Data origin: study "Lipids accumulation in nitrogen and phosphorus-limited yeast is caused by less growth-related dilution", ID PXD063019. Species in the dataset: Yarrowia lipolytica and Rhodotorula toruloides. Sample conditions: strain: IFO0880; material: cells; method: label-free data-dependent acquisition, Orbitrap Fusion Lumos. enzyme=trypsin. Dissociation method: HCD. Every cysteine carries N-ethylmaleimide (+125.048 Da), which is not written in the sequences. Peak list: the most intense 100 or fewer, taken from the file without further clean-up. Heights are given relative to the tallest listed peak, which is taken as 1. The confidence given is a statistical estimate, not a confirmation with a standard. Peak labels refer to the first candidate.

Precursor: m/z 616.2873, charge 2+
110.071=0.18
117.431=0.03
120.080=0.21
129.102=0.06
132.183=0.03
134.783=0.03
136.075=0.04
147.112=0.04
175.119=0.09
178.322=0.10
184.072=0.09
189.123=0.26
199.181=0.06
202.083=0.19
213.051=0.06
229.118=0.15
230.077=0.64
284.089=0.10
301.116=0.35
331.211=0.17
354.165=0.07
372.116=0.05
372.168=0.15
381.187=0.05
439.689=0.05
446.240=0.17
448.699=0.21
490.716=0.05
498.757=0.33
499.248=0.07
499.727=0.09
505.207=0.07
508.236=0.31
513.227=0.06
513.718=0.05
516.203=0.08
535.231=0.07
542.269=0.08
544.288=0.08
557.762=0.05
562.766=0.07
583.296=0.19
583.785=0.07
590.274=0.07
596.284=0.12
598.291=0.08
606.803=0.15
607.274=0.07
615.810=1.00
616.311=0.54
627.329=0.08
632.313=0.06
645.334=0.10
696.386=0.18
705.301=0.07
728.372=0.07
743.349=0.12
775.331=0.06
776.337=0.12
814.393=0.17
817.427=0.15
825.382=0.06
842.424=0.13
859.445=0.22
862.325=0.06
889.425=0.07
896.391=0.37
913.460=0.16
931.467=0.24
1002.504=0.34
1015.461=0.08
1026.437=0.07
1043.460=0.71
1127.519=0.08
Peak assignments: y(2) +VA at 189.123 | y(5) +HAF at 544.288 | y(6) +T at 645.334 | y(8) +TA at 817.427 | y(9) +N at 931.467 | y(10) +A at 1002.504 | b(2) +ND at 230.077 | b(3) +A at 301.116 | b(5) +NT at 516.203 | b(9) at 896.391 | b(9)(2+) at 448.699 | b(10) +F at 1043.460 | y(6)-H2O at 627.329 | y(9)-H2O at 913.460 | b(2)-NH3 at 213.051 | b(3)-NH3 at 284.089 | b(9)-H2O(2+) at 439.689 | b(10)-NH3 at 1026.437 | b(10)-H2O(2+) at 513.227 | b(10)-NH3(2+) at 513.718 | b(11)-H2O(2+) at 562.766 | a(2) at 202.083 | a(10) at 1015.461 | internal ATHA at 381.187 | imm. H at 110.071 | imm. F at 120.080
Match: NDANTATHAFVA (0.99)
PTMs: none | Precursor neutral mass: 1230.560 Da | Specificity: one end was not made by the enzyme | Residues whose order the peaks leave open: N1-D2, H8-A9, V11-A12